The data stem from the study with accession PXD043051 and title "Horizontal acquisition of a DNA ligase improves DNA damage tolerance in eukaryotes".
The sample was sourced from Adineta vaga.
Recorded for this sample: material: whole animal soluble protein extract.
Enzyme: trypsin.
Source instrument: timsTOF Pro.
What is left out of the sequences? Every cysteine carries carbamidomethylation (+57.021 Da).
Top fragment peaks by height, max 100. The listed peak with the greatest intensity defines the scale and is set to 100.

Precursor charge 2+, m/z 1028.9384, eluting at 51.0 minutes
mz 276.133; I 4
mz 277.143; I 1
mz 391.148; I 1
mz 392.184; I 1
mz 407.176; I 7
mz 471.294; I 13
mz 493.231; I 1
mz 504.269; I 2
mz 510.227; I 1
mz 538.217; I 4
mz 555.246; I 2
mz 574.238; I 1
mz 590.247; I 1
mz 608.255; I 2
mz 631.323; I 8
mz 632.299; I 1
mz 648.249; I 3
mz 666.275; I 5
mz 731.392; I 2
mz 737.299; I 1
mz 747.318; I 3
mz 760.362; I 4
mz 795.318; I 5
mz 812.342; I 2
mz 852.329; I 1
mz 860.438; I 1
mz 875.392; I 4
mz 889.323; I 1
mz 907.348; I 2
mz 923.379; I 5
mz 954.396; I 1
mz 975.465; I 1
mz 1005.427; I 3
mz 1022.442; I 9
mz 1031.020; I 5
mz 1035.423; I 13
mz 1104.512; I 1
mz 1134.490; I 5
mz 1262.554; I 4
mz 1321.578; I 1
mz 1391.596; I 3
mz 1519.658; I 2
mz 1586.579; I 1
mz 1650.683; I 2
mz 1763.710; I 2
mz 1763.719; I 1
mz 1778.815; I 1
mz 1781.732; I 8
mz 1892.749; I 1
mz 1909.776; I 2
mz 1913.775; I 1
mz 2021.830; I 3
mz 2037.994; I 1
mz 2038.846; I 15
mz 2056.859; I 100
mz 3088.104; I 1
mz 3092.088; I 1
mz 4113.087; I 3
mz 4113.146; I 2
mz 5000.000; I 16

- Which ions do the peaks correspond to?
  y4	471.294
y5	631.323
y6	760.362
y7	875.392
y8	1035.423
y9	1134.490
y10	1262.554
y11	1391.596
y12	1519.658
y13	1650.683
y14	1781.732
y15	1909.776
b2	276.133
b3	407.176
b4	538.217
b5	666.275
b6	795.318
b7	923.379
b8	1022.442
b12	1586.579
y14-H2O	1763.719
b8-NH3	1005.427
b15-H2O	1892.749
precursor	2056.859
QMM internal	391.148

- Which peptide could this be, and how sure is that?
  {"FQMMQEQVCDECPNIK": 0.99}

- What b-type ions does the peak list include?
  b2, b3, b4, b5, b6, b7, b8 and b12.